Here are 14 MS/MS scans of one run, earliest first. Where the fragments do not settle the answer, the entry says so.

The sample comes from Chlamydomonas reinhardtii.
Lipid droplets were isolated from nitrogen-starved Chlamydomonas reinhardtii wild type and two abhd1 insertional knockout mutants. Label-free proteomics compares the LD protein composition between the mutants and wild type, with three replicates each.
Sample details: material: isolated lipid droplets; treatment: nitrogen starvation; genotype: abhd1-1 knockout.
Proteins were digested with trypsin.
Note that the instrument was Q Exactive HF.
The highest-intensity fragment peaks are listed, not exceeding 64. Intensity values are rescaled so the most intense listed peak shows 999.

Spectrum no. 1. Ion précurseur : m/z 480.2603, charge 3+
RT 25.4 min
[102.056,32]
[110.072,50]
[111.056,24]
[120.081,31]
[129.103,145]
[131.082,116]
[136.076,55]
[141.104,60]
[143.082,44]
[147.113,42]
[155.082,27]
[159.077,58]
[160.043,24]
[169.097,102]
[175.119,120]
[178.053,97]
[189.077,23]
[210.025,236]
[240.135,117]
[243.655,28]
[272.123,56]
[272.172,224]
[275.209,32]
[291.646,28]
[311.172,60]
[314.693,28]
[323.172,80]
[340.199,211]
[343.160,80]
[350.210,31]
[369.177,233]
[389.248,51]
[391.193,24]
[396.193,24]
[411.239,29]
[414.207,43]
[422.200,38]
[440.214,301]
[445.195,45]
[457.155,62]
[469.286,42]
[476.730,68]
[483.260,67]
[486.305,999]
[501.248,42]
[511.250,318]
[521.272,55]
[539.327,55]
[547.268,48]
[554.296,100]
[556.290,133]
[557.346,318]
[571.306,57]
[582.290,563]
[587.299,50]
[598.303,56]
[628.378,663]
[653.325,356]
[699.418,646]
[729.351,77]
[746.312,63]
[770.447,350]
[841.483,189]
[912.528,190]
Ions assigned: 147.113 -> y1 +K; 275.209 -> y2 +K; 389.248 -> y3 +N; 486.305 -> y4 +P; 243.655 -> y4²⁺; 557.346 -> y5 +A; 628.378 -> y6 +A; 314.693 -> y6²⁺; 699.418 -> y7 +A; 350.210 -> y7²⁺; 770.447 -> y8 +A; 841.483 -> y9 +A; 912.528 -> y10 +A; 159.077 -> b2 +SA; 129.103 -> y1-H2O; 131.082 -> a2; 141.104 -> internal AP-CO; 143.082 -> internal AA; 169.097 -> internal AP; 240.135 -> internal APA; 272.123 -> internal AAE; 311.172 -> internal APAA; 340.199 -> internal PNK; 343.160 -> internal AAEA; 369.177 -> internal PAAE; 411.239 -> internal APNK; 440.214 -> internal PAAEA; 511.250 -> internal PAAEAA; 102.056 -> E immonium
Assignment: SAPAAEAAAAAAPNKK
Confidence: secure
Alternatives: none
Calculated monoisotopic mass: 1437.7576 Da

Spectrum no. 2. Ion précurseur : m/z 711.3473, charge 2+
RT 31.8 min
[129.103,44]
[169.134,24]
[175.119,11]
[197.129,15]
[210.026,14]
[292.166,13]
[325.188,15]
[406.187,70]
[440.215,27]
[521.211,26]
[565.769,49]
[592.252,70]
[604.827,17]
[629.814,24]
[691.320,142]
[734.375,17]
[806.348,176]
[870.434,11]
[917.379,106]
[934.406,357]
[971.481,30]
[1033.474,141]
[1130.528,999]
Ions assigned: 175.119 -> y1 +R; 406.187 -> y3 +AC(cam); 521.211 -> y4 +D; 592.252 -> y5 +A; 691.320 -> y6 +V; 806.348 -> y7 +D; 934.406 -> y8 +Q; 1033.474 -> y9 +V; 1130.528 -> y10 +P; 565.769 -> y10²⁺; 629.814 -> y11²⁺ +K; 292.166 -> b2 +YK; 917.379 -> y8-NH3; 169.134 -> internal PV-CO; 197.129 -> internal PV; 325.188 -> internal PVQ; 440.215 -> internal PVQD
Assignment: YKPVQDVADAC(cam)R
Confidence: secure
Alternatives: none
Calculated monoisotopic mass: 1420.6769 Da

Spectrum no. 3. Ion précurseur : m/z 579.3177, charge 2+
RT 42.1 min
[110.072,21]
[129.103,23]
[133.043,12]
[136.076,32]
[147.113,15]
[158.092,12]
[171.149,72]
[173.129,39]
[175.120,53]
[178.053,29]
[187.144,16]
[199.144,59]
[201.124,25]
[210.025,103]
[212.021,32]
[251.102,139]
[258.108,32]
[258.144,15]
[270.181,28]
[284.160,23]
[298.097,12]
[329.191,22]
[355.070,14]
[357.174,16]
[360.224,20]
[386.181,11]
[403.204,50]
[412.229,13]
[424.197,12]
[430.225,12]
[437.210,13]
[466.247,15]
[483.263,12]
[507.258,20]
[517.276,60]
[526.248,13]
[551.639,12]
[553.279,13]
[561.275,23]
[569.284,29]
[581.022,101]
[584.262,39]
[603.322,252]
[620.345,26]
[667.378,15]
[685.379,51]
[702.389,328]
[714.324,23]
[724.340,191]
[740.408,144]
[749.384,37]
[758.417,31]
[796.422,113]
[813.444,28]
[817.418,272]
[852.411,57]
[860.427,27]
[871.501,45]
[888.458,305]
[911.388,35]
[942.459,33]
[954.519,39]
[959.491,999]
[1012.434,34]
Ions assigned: 175.120 -> y1 +R; 403.204 -> y4 +GNG; 603.322 -> y6 +SI; 702.389 -> y7 +V; 817.418 -> y8 +D; 888.458 -> y9 +A; 959.491 -> y10 +A; 199.144 -> b2 +VV; 270.181 -> b3 +A; 158.092 -> y1-NH3; 386.181 -> y4-NH3; 942.459 -> y10-NH3; 171.149 -> a2; 173.129 -> internal SI-CO; 201.124 -> internal SI; 258.108 -> internal AAD; 258.144 -> internal SIG; 357.174 -> internal VAAD
Assignment: VVAADVSIGNGR
Confidence: secure
Alternatives: none
Calculated monoisotopic mass: 1156.6200 Da
Apparently also in the isolation window: DYQELM(ox)NVK, 2+, precursor 578.27. Ions: 147.113 -> y1; 360.224 -> y3; 507.258 -> y4; 620.345 -> y5; 749.384 -> y6

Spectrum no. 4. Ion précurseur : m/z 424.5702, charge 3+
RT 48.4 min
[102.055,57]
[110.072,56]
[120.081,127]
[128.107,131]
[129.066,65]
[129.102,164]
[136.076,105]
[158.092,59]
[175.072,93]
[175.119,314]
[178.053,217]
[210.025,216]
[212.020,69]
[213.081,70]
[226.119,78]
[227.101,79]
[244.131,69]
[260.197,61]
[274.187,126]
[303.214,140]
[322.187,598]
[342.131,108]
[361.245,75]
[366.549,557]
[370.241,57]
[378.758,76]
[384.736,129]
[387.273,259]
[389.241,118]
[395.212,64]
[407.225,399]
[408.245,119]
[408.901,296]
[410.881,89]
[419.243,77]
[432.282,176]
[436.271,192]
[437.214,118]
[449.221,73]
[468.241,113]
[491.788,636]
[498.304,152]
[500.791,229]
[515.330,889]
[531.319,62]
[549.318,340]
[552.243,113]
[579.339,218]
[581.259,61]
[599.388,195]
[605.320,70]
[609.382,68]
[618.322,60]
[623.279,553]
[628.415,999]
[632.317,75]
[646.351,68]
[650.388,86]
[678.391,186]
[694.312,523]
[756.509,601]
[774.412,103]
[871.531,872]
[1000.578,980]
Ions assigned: 175.119 -> y1 +R; 274.187 -> y2 +V; 387.273 -> y3 +L; 515.330 -> y4 +Q; 628.415 -> y5 +L; 756.509 -> y6 +K; 378.758 -> y6²⁺; 871.531 -> y7 +D; 436.271 -> y7²⁺; 1000.578 -> y8 +E; 500.791 -> y8²⁺; 549.318 -> y9²⁺ +P; 366.549 -> y9³⁺; 175.072 -> b2 +SS; 158.092 -> y1-NH3; 370.241 -> y3-NH3; 498.304 -> y4-NH3; 491.788 -> y8-H2O²⁺; 244.131 -> a3; 227.101 -> internal PE; 342.131 -> internal PED; 102.055 -> E immonium
Assignment: SSPEDKLQLVR
Confidence: secure
Alternatives: none
Calculated monoisotopic mass: 1270.6881 Da

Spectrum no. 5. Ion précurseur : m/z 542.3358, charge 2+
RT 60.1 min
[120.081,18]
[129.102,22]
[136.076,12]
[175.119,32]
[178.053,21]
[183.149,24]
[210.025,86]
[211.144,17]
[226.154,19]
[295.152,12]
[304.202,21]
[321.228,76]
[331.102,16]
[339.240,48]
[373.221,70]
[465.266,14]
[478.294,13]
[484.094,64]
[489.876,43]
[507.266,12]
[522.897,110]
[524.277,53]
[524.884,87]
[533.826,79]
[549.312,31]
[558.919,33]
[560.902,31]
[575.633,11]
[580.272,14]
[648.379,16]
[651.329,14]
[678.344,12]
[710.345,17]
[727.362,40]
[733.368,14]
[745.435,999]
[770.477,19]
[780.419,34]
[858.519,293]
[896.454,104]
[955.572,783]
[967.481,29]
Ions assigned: 175.119 -> y1 +R; 549.312 -> y4 +FQV; 648.379 -> y5 +V; 745.435 -> y6 +P; 373.221 -> y6²⁺; 858.519 -> y7 +L; 955.572 -> y8 +P; 478.294 -> y8²⁺; 226.154 -> b2 +KP; 339.240 -> b3 +L; 321.228 -> b3-H2O; 533.826 -> prec-NH3²⁺; 183.149 -> internal PL-CO; 211.144 -> internal PL; 120.081 -> F immonium
Assignment: KPLPVFQVR
Confidence: secure
Alternatives: none
Calculated monoisotopic mass: 1082.6600 Da

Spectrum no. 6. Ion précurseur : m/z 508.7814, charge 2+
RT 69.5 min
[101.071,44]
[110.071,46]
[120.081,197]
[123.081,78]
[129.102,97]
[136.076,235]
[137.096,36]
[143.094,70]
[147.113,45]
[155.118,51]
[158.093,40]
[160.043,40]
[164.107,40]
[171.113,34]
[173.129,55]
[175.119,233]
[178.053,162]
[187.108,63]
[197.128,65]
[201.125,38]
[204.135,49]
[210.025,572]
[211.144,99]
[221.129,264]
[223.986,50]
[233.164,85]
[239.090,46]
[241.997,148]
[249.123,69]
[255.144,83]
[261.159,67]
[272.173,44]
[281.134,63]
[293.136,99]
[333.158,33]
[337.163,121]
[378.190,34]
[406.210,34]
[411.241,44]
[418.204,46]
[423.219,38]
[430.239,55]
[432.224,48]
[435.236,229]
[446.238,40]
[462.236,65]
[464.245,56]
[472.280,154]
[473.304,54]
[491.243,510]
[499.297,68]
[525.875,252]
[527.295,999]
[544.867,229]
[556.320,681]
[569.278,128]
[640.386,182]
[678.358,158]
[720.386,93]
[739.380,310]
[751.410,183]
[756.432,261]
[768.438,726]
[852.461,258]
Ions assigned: 175.119 -> y1 +R; 272.173 -> y2 +P; 430.239 -> y4 +TG; 527.295 -> y5 +P; 640.386 -> y6 +L; 768.438 -> y7 +Q; 249.123 -> b2 +TF; 158.093 -> y1-NH3; 255.144 -> y2-NH3; 751.410 -> y7-NH3; 221.129 -> a2; 101.071 -> Q immonium; 120.081 -> F immonium
Assignment: TFQLPTGPR
Confidence: secure
Alternatives: none
Calculated monoisotopic mass: 1015.5451 Da

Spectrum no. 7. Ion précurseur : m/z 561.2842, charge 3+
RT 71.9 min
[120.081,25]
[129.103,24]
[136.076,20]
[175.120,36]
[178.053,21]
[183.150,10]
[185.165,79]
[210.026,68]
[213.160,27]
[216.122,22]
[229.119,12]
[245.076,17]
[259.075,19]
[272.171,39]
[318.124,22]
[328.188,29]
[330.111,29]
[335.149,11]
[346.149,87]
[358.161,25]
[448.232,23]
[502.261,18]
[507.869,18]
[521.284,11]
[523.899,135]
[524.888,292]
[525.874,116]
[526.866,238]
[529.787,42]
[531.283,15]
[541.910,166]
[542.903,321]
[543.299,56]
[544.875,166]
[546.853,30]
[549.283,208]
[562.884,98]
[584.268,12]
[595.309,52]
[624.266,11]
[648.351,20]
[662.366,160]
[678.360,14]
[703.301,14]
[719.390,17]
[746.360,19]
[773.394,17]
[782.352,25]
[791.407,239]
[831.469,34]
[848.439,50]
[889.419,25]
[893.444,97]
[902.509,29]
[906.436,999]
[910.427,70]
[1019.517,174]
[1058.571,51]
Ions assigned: 719.390 -> y6; 848.439 -> y7 +E; 1058.571 -> y9 +PL; 529.787 -> y9²⁺; 624.266 -> b5; 129.103 -> y1-H2O; 259.075 -> b2-H2O; 330.111 -> b3-H2O; 703.301 -> b6-H2O; 136.076 -> Y immonium
Assignment: EM(ox)AYIPLEDEVKTK
Confidence: uncertain
Alternatives: none
Apparently also in the isolation window: VLDEITLC(cam)R, 2+, precursor 559.80. Ions: 175.120 -> y1; 213.160 -> b2; 328.188 -> b3; 335.149 -> y2; 448.232 -> y3; 549.283 -> y4; 662.366 -> y5; 791.407 -> y6; 906.436 -> y7; 1019.517 -> y8

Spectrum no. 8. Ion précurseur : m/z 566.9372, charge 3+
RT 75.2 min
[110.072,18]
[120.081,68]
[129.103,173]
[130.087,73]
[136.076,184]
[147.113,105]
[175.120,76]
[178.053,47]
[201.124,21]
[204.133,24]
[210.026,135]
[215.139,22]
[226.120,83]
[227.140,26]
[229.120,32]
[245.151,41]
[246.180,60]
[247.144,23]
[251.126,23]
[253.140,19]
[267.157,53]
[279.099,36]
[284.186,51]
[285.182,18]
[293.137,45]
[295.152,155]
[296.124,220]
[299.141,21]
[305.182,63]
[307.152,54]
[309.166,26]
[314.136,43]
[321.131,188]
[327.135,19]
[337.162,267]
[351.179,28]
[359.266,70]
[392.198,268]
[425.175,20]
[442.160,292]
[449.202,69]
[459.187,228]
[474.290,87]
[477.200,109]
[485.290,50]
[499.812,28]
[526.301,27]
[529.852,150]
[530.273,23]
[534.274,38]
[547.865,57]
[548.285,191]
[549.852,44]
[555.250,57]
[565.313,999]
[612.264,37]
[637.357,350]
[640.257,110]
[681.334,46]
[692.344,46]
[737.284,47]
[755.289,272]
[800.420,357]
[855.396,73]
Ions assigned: 147.113 -> y1 +K; 204.133 -> y2 +G; 305.182 -> y3 +T; 692.344 -> y6 +NC(cam)L; 855.396 -> y7 +Y; 534.274 -> b4; 681.334 -> b5 +F; 129.103 -> y1-H2O; 130.087 -> y1-NH3; 201.124 -> y4-NH3²⁺; 120.081 -> F immonium; 136.076 -> Y immonium
Assignment: KQNYFYYNC(cam)LTGK
Confidence: probable
Alternatives: none
Calculated monoisotopic mass: 1697.7872 Da

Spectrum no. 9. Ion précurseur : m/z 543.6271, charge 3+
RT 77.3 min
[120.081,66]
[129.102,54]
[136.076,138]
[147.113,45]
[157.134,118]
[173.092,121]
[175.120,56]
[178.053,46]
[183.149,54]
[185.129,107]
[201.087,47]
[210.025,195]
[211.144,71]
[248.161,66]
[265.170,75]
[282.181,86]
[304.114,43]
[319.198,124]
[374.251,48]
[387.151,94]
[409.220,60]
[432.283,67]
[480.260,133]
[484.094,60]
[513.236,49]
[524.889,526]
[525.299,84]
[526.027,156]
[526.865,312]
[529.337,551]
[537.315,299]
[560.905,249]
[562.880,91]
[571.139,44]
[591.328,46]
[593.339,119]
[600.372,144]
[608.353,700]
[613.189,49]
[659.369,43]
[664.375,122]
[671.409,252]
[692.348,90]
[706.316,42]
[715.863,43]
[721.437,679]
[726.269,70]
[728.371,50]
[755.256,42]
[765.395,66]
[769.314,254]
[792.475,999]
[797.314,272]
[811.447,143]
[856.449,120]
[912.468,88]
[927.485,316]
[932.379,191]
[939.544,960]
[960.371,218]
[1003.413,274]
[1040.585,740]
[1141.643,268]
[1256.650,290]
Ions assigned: 147.113 -> y1 +K; 374.251 -> y3 +AR; 537.315 -> y4 +Y; 608.353 -> y5 +A; 721.437 -> y6 +L; 792.475 -> y7 +A; 939.544 -> y8 +F; 1040.585 -> y9 +T; 1141.643 -> y10 +T; 185.129 -> b2 +LA; 129.102 -> y1-H2O; 591.328 -> y5-NH3; 157.134 -> a2; 173.092 -> internal AT; 304.114 -> internal TSD; 120.081 -> F immonium; 136.076 -> Y immonium
Assignment: LATSDTTFALAYARK
Confidence: secure
Alternatives: none
Calculated monoisotopic mass: 1627.8570 Da

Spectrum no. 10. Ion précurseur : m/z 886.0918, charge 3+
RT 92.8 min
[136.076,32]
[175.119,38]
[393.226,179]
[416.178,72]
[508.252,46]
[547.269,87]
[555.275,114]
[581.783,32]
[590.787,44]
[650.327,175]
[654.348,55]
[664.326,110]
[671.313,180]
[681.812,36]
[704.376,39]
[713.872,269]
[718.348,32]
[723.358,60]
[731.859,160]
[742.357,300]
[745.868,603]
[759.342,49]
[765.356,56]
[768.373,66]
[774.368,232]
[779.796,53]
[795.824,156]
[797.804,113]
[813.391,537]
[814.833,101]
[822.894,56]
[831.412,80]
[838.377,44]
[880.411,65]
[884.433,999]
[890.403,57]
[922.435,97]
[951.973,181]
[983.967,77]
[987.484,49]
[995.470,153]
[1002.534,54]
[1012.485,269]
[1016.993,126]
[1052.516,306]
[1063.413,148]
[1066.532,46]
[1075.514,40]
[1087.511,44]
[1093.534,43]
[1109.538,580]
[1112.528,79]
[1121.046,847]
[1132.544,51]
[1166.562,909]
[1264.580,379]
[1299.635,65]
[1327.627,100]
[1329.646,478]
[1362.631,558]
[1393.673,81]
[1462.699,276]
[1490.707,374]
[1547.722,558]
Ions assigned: 175.119 -> y1 +R; 393.226 -> y3 +AF; 508.252 -> y4 +D; 671.313 -> y5 +Y; 742.357 -> y6 +A; 813.391 -> y7 +A; 884.433 -> y8 +A; 1012.485 -> y9 +Q; 1109.538 -> y10 +P; 555.275 -> y10²⁺; 1166.562 -> y11 +G; 1329.646 -> y12 +Y; 1016.993 -> y18²⁺; 1052.516 -> y19²⁺ +A; 1121.046 -> y20²⁺ +H; 1264.580 -> y23²⁺ +GDD; 416.178 -> b4; 1093.534 -> b10; 547.269 -> b10²⁺; 590.787 -> b11²⁺ +S; 1327.627 -> b12 +F; 664.326 -> b12²⁺; 1490.707 -> b13 +Y; 745.868 -> b13²⁺; 1547.722 -> b14 +G; 774.368 -> b14²⁺; 822.894 -> b15²⁺ +P; 922.435 -> b17²⁺ +QA; 1132.544 -> b21²⁺; 995.470 -> y9-NH3; 838.377 -> y15-NH3²⁺; 1112.528 -> y20-NH3²⁺; 1075.514 -> b10-H2O; 581.783 -> b11-H2O²⁺; 765.356 -> b14-H2O²⁺; 880.411 -> prec-NH3³⁺; 136.076 -> Y immonium
Assignment: KGDDHAARLESFYGPQAAAYDAFR
Confidence: secure
Alternatives: none
Calculated monoisotopic mass: 2655.2466 Da

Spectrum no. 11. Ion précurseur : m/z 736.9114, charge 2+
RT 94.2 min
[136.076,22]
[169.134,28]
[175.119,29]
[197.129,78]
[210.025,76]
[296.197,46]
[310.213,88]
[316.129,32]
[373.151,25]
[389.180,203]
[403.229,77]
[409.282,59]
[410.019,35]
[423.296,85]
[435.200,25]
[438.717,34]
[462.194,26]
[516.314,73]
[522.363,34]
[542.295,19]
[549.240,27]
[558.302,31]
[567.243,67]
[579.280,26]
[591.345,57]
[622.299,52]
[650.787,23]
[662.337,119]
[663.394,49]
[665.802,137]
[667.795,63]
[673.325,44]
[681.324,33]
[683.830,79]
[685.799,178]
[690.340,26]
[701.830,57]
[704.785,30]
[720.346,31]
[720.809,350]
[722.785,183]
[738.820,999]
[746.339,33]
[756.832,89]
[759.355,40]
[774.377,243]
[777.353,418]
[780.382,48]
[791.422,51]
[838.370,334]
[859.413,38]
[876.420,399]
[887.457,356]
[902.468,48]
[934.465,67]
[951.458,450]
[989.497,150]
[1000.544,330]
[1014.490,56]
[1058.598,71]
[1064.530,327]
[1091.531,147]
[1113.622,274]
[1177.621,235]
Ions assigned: 175.119 -> y1 +R; 622.299 -> y6; 838.370 -> y8 +TD; 951.458 -> y9 +I; 1064.530 -> y10 +L; 1177.621 -> y11 +L; 197.129 -> b2 +VP; 296.197 -> b3 +V; 409.282 -> b4 +L; 522.363 -> b5 +L; 558.302 -> y6-CH4SO; 673.325 -> y7-CH4SO; 774.377 -> y8-CH4SO; 887.457 -> y9-CH4SO; 1000.544 -> y10-CH4SO; 1113.622 -> y11-CH4SO; 169.134 -> a2; 310.213 -> internal PVL; 423.296 -> internal PVLL
Assignment: VPVLLITDSM(ox)AAAR
Confidence: secure
Alternatives: none
Calculated monoisotopic mass: 1471.8069 Da

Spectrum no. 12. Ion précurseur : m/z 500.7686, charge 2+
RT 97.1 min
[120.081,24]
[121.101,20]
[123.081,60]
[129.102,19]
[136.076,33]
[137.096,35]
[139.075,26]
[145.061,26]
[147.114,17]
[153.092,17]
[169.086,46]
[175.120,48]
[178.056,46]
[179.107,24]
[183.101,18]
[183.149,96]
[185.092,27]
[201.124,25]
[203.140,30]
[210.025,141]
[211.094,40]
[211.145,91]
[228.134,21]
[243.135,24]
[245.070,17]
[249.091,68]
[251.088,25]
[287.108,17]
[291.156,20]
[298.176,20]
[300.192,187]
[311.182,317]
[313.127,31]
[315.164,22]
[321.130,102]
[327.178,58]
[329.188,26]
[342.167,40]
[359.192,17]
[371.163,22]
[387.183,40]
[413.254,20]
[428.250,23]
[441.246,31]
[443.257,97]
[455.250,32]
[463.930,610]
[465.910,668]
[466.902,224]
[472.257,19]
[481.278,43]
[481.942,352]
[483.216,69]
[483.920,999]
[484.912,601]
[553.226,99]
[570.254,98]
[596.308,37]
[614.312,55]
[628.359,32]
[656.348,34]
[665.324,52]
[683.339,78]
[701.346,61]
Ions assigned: 203.140 -> y2 +LA; 300.192 -> y3 +P; 145.061 -> b2 +SG; 387.183 -> b4 +EL; 614.312 -> b7 +GGL; 701.346 -> b8 +S; 483.216 -> b6-H2O; 596.308 -> b7-H2O; 683.339 -> b8-H2O; 359.192 -> a4
Assignment: SGELGGLSPLA
Confidence: probable
Alternatives: none
Calculated monoisotopic mass: 999.5237 Da

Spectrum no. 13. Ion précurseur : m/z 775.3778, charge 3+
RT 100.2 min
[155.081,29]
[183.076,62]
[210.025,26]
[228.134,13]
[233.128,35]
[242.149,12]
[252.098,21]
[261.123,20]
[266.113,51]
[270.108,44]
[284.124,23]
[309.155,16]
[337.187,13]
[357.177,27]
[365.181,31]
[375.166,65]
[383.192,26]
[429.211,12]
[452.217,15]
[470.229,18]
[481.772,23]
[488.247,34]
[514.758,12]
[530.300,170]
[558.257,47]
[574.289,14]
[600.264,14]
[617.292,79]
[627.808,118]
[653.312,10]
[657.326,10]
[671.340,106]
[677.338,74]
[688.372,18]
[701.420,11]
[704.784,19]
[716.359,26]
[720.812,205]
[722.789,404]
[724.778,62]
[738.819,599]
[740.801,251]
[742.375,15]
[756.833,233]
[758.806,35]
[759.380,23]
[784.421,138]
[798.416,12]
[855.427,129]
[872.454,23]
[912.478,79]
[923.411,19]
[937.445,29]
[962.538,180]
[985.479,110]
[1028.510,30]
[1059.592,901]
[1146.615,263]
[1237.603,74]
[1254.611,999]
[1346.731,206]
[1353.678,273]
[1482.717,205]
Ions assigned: 1028.510 -> y8; 514.758 -> y8²⁺; 1254.611 -> y10 +PE; 627.808 -> y10²⁺; 1353.678 -> y11 +V; 677.338 -> y11²⁺; 1482.717 -> y12 +E; 798.416 -> y13²⁺ +L; 855.427 -> y14²⁺ +N; 985.479 -> y16²⁺ +PY; 284.124 -> b3 +EGP; 452.217 -> b5 +AP; 1237.603 -> y10-NH3; 266.113 -> b3-H2O; 357.177 -> internal NLE; 375.166 -> internal PYN; 429.211 -> internal PAPY; 488.247 -> internal PYNL; 617.292 -> internal PYNLE; 716.359 -> internal PYNLEV
Assignment: EGPAPYNLEVPEYRFTEGQK
Confidence: probable
Alternatives: none
Calculated monoisotopic mass: 2323.1121 Da

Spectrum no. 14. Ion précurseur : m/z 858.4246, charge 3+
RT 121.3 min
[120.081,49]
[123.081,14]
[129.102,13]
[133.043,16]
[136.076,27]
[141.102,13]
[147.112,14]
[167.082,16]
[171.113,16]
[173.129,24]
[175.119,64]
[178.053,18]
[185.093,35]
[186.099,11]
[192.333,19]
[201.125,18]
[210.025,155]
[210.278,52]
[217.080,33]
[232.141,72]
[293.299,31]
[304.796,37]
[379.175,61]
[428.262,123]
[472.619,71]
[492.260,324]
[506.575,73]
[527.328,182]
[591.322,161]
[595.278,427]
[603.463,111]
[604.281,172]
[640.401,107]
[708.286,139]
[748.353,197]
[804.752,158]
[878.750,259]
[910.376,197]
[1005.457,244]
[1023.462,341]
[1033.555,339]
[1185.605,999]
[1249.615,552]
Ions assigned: 175.119 -> y1 +R; 232.141 -> y2 +G; 379.175 -> y3 +M(ox); 492.260 -> y4 +L; 591.322 -> y5 +V; 1033.555 -> y9; 1249.615 -> y11 +SE; 748.353 -> b7; 1023.462 -> b10 +FGA; 428.262 -> y4-CH4SO; 527.328 -> y5-CH4SO; 1005.457 -> b10-H2O; 171.113 -> a2; 173.129 -> internal TV-CO; 201.125 -> internal TV; 120.081 -> F immonium; 136.076 -> Y immonium
Assignment: TPVGTYEFGATTVSESQNLVLM(ox)GR
Confidence: probable
Alternatives: none
Calculated monoisotopic mass: 2572.2479 Da